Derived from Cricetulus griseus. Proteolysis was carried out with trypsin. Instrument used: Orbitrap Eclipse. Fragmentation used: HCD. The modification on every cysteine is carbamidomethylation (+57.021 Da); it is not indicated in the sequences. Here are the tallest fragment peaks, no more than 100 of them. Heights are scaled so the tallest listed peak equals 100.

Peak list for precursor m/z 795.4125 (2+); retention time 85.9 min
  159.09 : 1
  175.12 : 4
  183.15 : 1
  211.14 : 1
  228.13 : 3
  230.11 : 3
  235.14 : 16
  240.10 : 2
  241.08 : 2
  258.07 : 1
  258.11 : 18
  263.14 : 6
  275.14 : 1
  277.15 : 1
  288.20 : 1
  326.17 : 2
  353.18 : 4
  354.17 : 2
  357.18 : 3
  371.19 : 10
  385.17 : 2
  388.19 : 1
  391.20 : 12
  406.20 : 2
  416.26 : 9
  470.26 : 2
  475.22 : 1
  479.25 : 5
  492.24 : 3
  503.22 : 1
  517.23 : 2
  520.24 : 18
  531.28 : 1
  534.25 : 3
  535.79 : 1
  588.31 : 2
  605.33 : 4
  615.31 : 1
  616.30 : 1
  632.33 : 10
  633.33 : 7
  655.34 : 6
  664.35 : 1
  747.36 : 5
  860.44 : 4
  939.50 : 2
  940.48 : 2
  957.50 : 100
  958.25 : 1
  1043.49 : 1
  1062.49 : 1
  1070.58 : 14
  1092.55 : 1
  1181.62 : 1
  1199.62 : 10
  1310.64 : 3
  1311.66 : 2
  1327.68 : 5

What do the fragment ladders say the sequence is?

A neutral mass of 1588.810 Da follows from the precursor at m/z 795.4125 with charge 2+.

Reading the y ions from the C-terminus, with water plus a proton (19.018) as the start:
y1 175.12: +156.10 = R
y2 288.20: +113.08 = L/I
y? 416.26: +128.06 = maybe Q, or A + G; order not shown
y? 531.28: +115.02 = D
y? 632.33: +101.05 = T
y? 747.36: +115.03 = D
y? 860.44: +113.08 = L/I
y? 957.50: +97.06 = P
y? 1070.58: +113.08 = L/I
y? 1199.62: +129.04 = E
y? 1327.68: +128.06 = Q
From the final y ion to the whole peptide (MH+): 262.14 = maybe V + Y; order not shown

b series read N-terminus first; origin at a proton (1.007):
b2 263.14: +262.13 = maybe V + Y; order not shown
b3 391.20: +128.06 = Q
b4 520.24: +129.04 = E
b5 633.33: +113.09 = L/I

Reading, N- to C-terminus: [gap 262.13]QELPLDTD[gap 128.06]LR (unresolved stretches are given as masses). I and L are not distinguished.

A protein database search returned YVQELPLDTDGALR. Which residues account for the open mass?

262.13: YV, 262.132 by calculation
128.06: GA, 128.059 by calculation
The whole peptide comes to 1588.810 Da, against 1588.810 measured.

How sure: almost certain, 99%
Explained peaks: 175.12 is y1, 183.15 is internal LP-CO, 211.14 is internal LP, 228.13 is internal VQ, 230.11 is internal QE-CO, 235.14 is a2, 240.10 is internal QE-H2O, 258.11 is internal QE, 263.14 is b2, 288.20 is y2, 326.17 is internal PLD, 353.18 is internal QEL-H2O, 357.18 is internal VQE, 371.19 is internal QEL, 391.20 is b3, 416.26 is y4, 470.26 is internal VQEL, 479.25 is y9++, 492.24 is a4, 503.22 is b4-NH3, 520.24 is b4, 531.28 is y5, 535.79 is y10++, 605.33 is a5, 615.31 is b5-H2O, 616.30 is b5-NH3, 632.33 is y6, 633.33 is b5, 655.34 is y12-H2O++, 664.35 is y12++, 747.36 is y7, 860.44 is y8, 939.50 is y9-H2O, 940.48 is b8-H2O, 957.50 is y9, 1070.58 is y10, 1181.62 is y11-H2O, 1199.62 is y11, 1310.64 is y12-NH3, 1327.68 is y12